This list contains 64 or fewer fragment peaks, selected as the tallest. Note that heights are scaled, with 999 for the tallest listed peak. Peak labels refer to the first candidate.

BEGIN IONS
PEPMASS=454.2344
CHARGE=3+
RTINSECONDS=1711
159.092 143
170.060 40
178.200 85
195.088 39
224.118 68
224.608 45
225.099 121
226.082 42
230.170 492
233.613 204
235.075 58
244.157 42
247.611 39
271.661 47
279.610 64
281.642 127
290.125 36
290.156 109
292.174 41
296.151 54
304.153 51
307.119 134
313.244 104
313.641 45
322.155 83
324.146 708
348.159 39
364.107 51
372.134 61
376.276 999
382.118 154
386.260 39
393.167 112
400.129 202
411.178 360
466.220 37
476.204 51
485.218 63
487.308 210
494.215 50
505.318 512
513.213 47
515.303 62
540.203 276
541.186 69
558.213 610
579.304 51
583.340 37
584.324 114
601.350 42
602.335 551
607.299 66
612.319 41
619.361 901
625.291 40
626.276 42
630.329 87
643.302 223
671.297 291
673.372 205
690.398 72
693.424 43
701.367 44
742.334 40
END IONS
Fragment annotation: imm. W = 159.092 | internal-HS = 225.099 | intact tag = 230.170 | internal-SM[Oxidation] = 235.075 | y2-H2O²⁺ = 244.157 | b4²⁺ = 279.610 | a2 = 296.151 | b2 = 324.146 | internal-SM[Oxidation]L = 348.159 | internal-HSM[Oxidation] = 372.134 | y1 = 376.276 | b3-H2O = 393.167 | b3 = 411.178 | internal-HSM[Oxidation]L = 485.218 | y2-H2O = 487.308 | b4-CH4SO = 494.215 | y2 = 505.318 | b4-H2O = 540.203 | b4 = 558.213 | y3-H2O = 601.350 | y3-NH3 = 602.335 | b5-CH4SO = 607.299 | y3 = 619.361 | a5 = 643.302 | b5 = 671.297 | y4-NH3 = 673.372 | y4 = 690.398 | b6 = 742.334
Plausible peptides:
1. WHSM[Oxidation]LANEK[TMT6plex] [confident, 99%]
Monoisotopic mass: 1359.6808 Da | Cleavages seen: 7 of 8 | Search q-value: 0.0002 | Protein: SPRY domain-containing protein 4 (Spryd4, Q91WK1) | Protein positions: 131-139 | Organism: Mus musculus | Precursor neutral mass: 1359.681 Da | Stretches of unproven order: W1-H2

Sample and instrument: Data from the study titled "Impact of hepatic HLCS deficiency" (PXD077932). Taxon: Mus musculus. Recorded for this sample: run type: fraction series; material: liver; genotype: Hlcs floxed; time: 24 h fasted; tmt mix: eGFP-injected control and iCre-injected Hlcs liver knockout; fraction: 19. The digest was prepared with trypsin. Instrument: Orbitrap Fusion Lumos; fragmentation: HCD.